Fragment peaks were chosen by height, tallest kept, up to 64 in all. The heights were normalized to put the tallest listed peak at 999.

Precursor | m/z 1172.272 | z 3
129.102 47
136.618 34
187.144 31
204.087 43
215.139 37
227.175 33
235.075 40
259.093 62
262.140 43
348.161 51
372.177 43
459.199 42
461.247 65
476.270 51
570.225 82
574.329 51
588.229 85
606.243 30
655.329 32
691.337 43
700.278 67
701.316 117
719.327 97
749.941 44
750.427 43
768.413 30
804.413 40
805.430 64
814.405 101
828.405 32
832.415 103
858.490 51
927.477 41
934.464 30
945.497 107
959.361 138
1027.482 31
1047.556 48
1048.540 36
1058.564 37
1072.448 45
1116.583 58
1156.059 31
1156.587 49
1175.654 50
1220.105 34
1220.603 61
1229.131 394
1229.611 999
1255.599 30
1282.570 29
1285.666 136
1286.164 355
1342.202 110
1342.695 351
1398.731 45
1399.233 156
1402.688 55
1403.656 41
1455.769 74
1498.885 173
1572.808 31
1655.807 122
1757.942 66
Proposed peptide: EELSM(+15.99)LILLPEETQDGSDPLLKLESELTIDK (0.99)
Modifications: oxidation on M5 | Matched intensity: 52% | Backbone bonds with an ion: 15 of 30 | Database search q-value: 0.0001 | From protein: Leukocyte elastase inhibitor isoform X1 (serpinb1, A0AC58I2K6) | Position in protein: 224-254 | Protein's organism: Danio rerio
Fragment matches:
- 129.102: y1-H2O
- 187.144: int LT-CO
- 215.139: int LT
- 227.175: int LI
- 235.075: int SM(+15.99)
- 259.093: b2
- 262.140: y2
- 348.161: int LSM(+15.99)
- 372.177: b3
- 476.270: y4
- 588.229: b5-H2O
- 606.243: b5
- 655.329: b6-CH4SO
- 691.337: a6
- 700.278: int PEETQD
- 701.316: b6-H2O
- 719.327: b6
- 749.941: y13++
- 768.413: b7-CH4SO
- 804.413: a7
- 805.430: y7
- 814.405: b7-H2O
- 832.415: b7
- 927.477: b8-H2O
- 934.464: y8
- 945.497: b8
- 1047.556: y9
- 1175.654: y10
- 1220.105: y22-H2O++
- 1220.603: y22-NH3++
- 1229.131: y22++
- 1285.666: y23++
- 1286.164: y23++ isotope
- 1342.202: y24++
- 1398.731: y25++
- 1498.885: y13
- 1757.942: y16

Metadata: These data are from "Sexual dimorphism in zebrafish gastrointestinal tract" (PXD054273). The material is from Danio rerio. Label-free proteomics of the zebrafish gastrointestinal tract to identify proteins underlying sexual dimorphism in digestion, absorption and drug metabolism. Sample conditions: material: gastrointestinal tract. The protease used was trypsin. Which instrument and fragmentation? Q Exactive HF and HCD.